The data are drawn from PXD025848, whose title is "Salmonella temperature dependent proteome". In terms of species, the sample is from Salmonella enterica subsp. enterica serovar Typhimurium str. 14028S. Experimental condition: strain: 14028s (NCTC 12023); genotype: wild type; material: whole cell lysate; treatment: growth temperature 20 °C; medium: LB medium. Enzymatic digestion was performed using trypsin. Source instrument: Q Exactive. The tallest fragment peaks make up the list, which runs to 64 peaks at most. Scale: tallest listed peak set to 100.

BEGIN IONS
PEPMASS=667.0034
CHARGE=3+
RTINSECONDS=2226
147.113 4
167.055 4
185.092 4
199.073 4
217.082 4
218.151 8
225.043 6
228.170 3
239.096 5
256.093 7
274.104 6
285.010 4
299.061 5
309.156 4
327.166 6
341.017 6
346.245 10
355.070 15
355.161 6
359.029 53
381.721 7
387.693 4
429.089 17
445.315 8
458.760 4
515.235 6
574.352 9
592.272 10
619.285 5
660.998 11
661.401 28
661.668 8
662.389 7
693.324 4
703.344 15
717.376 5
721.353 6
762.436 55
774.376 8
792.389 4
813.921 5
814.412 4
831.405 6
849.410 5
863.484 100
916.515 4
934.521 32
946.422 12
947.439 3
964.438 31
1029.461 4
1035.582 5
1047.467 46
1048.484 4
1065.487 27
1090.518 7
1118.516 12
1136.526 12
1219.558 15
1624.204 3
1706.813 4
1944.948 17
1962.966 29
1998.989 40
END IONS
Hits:
* EGSVKGYAGDTATTSEVKAK (firm, 98%)
Calculated monoisotopic mass: 1997.9906 Da; Precursor error: -1.1 ppm; Matched intensity: 66%; Backbone bonds with an ion: 14 of 19; Neutral mass: 1997.988 Da; Residues whose order the peaks leave open: E1-S3, K5-Y7, T14-S15
Assigned peaks:
y8	863.48
y7	762.44
b11-H2O	1047.47
precursor	1998.99
y9	934.52
b10	964.44
b11	1065.49
b13-H2O	1219.56
b7-H2O	703.34
b12-H2O	1118.52
b10-H2O	946.42
b12	1136.53
precursor-H2O+++	661.00
y3	346.25
y5	574.35
b8-H2O	774.38
y4	445.32
y2	218.15
b3-H2O	256.09
y7++	381.72
b9-H2O	831.41
b7	721.35
b3	274.10
b4-H2O	355.16
b13++	619.29
b9	849.41
y16++	813.92
y9-H2O++	458.76
b8	792.39
y1	147.11
internal DT	217.08
b8-H2O++	387.69
y9-H2O	916.52
internal DT-H2O	199.07
internal VK	228.17